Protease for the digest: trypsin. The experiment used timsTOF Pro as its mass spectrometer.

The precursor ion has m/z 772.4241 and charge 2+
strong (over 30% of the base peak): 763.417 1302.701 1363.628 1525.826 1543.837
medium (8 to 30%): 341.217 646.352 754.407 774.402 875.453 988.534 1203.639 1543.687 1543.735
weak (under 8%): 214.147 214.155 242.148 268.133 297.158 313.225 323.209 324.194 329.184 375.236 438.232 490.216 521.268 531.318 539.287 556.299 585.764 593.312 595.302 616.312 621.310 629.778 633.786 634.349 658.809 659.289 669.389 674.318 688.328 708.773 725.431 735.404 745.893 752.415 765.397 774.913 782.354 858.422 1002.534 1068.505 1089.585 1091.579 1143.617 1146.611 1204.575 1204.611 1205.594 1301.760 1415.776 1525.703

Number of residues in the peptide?
Length: 15 residues.

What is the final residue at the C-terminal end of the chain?
Residue: arginine (R).

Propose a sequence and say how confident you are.
#1 QIVGGTLTQDGVSLR: 99%

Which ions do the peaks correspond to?
375.236 = y3 | 531.318 = y5 | 646.352 = y6 | 774.402 = y7 | 875.453 = y8 | 438.232 = y8++ | 988.534 = y9 | 1089.585 = y10 | 1146.611 = y11 | 1203.639 = y12 | 1302.701 = y13 | 1415.776 = y14 | 242.148 = b2 | 341.217 = b3 | 556.299 = b6 | 669.389 = b7 | 858.422 = y8-NH3 | 593.312 = y12-H2O++ | 323.209 = b3-H2O | 324.194 = b3-NH3 | 539.287 = b6-NH3 | 752.415 = b8-H2O | 214.155 = a2 | 313.225 = a3 | 763.417 = precursor-H2O++ | 1543.837 = precursor

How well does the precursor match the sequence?
Theoretical m/z 772.4256; mass error -1.9 ppm.

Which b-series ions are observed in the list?
b2, b3, b6 and b7.

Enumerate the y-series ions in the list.
y3, y5, y6, y7, y8, y9, y10, y11, y12, y13 and y14.